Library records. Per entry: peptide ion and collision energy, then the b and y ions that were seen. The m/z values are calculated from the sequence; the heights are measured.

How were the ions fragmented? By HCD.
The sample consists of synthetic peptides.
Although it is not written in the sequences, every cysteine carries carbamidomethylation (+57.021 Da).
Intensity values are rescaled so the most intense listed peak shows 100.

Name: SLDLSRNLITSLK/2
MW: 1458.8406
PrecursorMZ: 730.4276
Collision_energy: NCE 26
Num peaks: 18
147.113 43 y1
201.123 7 b2
260.197 30 y2
316.150 7 b3
347.229 34 y3
448.277 57 y4
450.251 9 b8^2
506.793 19 b9^2
557.317 9 b10^2
561.361 7 y5
572.856 100 y10^2
600.833 8 b11^2
630.370 19 y11^2
899.495 31 b8
1012.579 70 b9
1113.626 42 b10
1200.658 42 b11
1313.742 63 b12

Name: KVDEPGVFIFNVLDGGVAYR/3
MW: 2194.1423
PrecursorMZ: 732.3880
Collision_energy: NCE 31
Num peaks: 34
175.119 8 y1
228.171 1 b2
338.182 7 y2
343.198 3 b3
363.195 2 b7^2
409.219 15 y3
425.725 3 y8^2
436.729 7 b8^2
472.240 14 b4
475.259 1 y9^2
493.271 11 b9^2
508.288 6 y4
565.309 14 y5
566.805 7 b10^2
569.293 1 b5
605.814 1 y11^2
622.331 63 y6
623.827 11 b11^2
626.314 4 b6
673.361 22 b12^2
725.383 31 b7
737.358 95 y7
844.438 2 b16^2
850.442 100 y8
862.462 1 y16^2
872.451 44 b8
949.510 16 y9
985.535 39 b9
1063.553 17 y10
1132.604 10 b10
1210.621 10 y11
1246.647 18 b11
1323.706 1 y12
1345.715 7 b12

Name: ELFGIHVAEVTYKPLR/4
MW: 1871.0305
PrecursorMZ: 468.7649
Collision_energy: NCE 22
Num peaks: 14
175.119 1 y1
243.134 2 b2
385.256 2 y3
389.235 1 y6^2
438.251 15 y11^3
438.769 2 y7^2
475.945 6 y12^3
494.952 100 y13^3
538.809 5 y9^2
543.975 69 y14^3
581.670 2 y15^3
588.343 5 y10^2
656.872 4 y11^2
676.414 1 y5

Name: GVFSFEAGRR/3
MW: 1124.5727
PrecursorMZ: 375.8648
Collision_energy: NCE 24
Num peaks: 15
157.097 5 b2
175.119 3 y1
230.143 2 y4^2
294.664 1 y5^2
304.166 1 b3
368.198 9 y6^2
388.242 1 y3
411.714 29 y7^2
459.279 1 y4
476.238 5 b9^2
485.249 100 y8^2
588.321 1 y5
735.390 1 y6
795.367 1 b8
822.422 1 y7

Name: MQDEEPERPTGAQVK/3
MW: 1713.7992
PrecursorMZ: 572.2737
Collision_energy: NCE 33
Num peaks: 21
147.113 12 y1
246.181 9 y2
260.106 16 b2
350.703 1 y7^2
374.240 1 y3
375.133 4 b3
428.754 2 y8^2
445.277 1 y4
493.275 1 y9^2
502.298 1 y5
504.176 1 b4
541.801 48 y10^2
603.346 1 y6
606.323 15 y11^2
633.218 1 b5
670.844 25 y12^2
700.399 5 y7
728.357 100 y13^2
792.387 28 y14^2
856.500 1 y8
1340.680 1 y12

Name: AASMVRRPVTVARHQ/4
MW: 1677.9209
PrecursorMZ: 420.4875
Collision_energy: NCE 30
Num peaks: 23
143.081 6 b2
147.076 44 y1
230.114 1 b3
284.135 3 y2
305.675 1 y5^2
386.716 2 b7^2
435.242 1 b8^2
440.236 2 y3
454.259 1 y8^2
465.938 8 b13^3
483.945 2 y12^3
511.274 8 y4
511.625 9 b14^3
512.956 63 y13^3
532.310 2 y9^2
535.300 5 b10^2
536.635 100 y14^3
584.835 1 b11^2
610.342 4 y5
620.353 1 b12^2
698.404 6 b13^2
711.390 3 y6
907.511 1 y8